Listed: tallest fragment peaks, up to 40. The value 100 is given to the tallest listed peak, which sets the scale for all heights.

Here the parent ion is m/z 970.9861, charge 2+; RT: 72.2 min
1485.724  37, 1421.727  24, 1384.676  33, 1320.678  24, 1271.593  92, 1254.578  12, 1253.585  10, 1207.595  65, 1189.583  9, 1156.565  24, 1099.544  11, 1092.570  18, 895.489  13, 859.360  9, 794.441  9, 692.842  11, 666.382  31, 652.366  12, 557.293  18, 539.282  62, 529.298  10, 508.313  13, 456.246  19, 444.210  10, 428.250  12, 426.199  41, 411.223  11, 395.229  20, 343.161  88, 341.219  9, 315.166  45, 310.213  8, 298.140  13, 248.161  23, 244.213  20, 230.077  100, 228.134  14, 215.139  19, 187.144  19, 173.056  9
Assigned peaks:
248.161: y2
395.229: y3
508.313: y4
666.382: y6
794.441: y7
895.489: y8
1099.544: y10
1156.565: y11
1271.593: y12
1384.676: y13
692.842: y13^2
1485.724: y14
173.056: b2
230.077: b3
343.161: b4
456.246: b5
557.293: b6
1092.570: y11-CH4SO
1207.595: y12-CH4SO
1253.585: y12-H2O
1254.578: y12-NH3
1320.678: y13-CH4SO
1421.727: y14-CH4SO
539.282: b6-H2O
652.366: b7-H2O
315.166: a4
428.250: a5
529.298: a6
187.144: internal LT-CO
215.139: internal LT
228.134: internal GGL
341.219: internal GGLL
Interpretation: DGGLLTIN(deam)GGM(ox)TQGTLFTK - high
PTMs: deamidation on N8 and oxidation on M11 | Formula: C83H137N21O30S | Error: +0.8 ppm | Explained intensity: 88% | Backbone bonds with an ion: 14 of 18 | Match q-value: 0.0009 | Protein: Vesicle-fusing ATPase (EHI_004640, C4LYS4) | Position in protein: 182-200 | Taxon: Entamoeba histolytica | Neutral mass: 1939.958 Da

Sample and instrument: Organism of origin: Entamoeba histolytica HM-1:IMSS. Sample conditions: strain: HM-1:IMSS; material: trophozoites; genotype: empty vector (pEhEx-HA mock); treatment: DSP crosslinking; medium: BIS medium; extract: anti-HA co-immunoprecipitation eluate. Cleaved with trypsin. Instrument of acquisition: Orbitrap Fusion Lumos.